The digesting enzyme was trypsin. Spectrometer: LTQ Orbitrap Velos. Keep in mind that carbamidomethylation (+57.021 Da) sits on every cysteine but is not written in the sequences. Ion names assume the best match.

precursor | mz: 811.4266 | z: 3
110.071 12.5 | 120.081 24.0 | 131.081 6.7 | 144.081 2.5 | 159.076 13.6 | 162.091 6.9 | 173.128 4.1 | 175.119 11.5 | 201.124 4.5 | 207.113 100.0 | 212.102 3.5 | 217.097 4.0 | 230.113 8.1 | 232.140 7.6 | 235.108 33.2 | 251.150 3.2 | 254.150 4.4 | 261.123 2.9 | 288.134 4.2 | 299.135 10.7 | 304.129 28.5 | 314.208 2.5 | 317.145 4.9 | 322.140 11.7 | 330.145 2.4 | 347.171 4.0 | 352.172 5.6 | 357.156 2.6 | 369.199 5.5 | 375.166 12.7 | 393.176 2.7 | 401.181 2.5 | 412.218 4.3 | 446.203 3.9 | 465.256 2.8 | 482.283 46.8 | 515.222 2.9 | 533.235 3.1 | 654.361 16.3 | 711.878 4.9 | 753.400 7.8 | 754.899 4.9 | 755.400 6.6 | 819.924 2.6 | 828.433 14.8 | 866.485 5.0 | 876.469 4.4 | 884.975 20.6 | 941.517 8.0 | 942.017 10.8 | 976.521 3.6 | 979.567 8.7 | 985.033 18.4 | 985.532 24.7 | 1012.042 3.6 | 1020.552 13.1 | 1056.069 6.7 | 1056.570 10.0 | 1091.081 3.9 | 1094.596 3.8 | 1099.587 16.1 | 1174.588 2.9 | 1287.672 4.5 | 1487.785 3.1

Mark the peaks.
* 207.113 = a2
* 482.283 = y4
* 235.108 = b2
* 304.129 = b3-H2O
* 985.532 = y18++ isotope
* 120.081 = imm. F
* 884.975 = y16++
* 985.033 = y18++
* 654.361 = y12++
* 1099.587 = y21++
* 828.433 = y15++
* 159.076 = internal SA
* 1020.552 = y19++
* 375.166 = b4-H2O
* 110.071 = imm. H
* 322.140 = b3
* 175.119 = y1
* 942.017 = y17++ isotope
* 1056.570 = y20++ isotope
* 979.567 = y9
* 230.113 = internal SAA
* 941.517 = y17++
* 753.400 = y7
* 232.140 = y2
* 1056.069 = y20++
* 131.081 = internal SA-CO
* 755.400 = y14++ isotope
* 352.172 = y3-NH3
* 369.199 = y3
* 866.485 = y8
* 317.145 = internal SAAS
* 754.899 = y14++
* 201.124 = internal SI
* 876.469 = y16-NH3++
* 173.128 = internal SI-CO
* 217.097 = b2-H2O
* 1091.081 = y21-NH3++
* 446.203 = b5-H2O
* 1094.596 = y10
* 976.521 = y18-NH3++
* 1012.042 = y19-NH3++
* 212.102 = internal SAA-H2O
* 251.150 = internal LH
* 533.235 = b6-H2O
* 465.256 = y4-NH3
* 393.176 = b4
* 819.924 = y15-NH3++
* 314.208 = internal SII

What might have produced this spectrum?
- SFSAASIIFSNGRDLLVGDLHGR: confident